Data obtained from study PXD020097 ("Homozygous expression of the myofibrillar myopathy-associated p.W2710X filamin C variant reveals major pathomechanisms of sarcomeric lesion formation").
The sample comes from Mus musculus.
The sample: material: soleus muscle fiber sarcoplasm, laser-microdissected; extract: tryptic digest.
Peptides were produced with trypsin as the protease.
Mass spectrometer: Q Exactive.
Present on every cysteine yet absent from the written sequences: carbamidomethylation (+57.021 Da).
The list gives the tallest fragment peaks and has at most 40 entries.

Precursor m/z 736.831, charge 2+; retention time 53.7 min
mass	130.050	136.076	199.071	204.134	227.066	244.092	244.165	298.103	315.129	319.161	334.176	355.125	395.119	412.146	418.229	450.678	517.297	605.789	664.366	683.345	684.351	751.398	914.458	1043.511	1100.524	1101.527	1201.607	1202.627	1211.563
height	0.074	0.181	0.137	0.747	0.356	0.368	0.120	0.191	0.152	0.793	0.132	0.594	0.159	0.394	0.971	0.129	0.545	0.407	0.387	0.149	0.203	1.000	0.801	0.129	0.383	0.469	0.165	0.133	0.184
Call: EDQGEYSFVVDGK
Probability: 0.99
Modified residues: none; Elemental formula: C64H93N15O25; Monoisotopic mass: 1471.6467 Da; Source protein: Titin (Ttn, A2ASS6); Position in protein: 2337-2349; Protein's organism: Mus musculus; Neutral mass: 1471.647 Da
Ions assigned: 204.13: y2, 319.16: y3, 418.23: y4, 517.30: y5, 664.37: y6, 751.40: y7, 914.46: y8, 1043.51: y9, 1100.52: y10, 1211.56: y11-17, 605.79: y11-18(2+), 227.07: b2-18, 355.13: b3-18, 412.15: b4-18, 244.09: internal-DQ, 315.13: internal-QGE, 334.18: internal-SFV, 136.08: imm. Y, 1101.53: y10 13C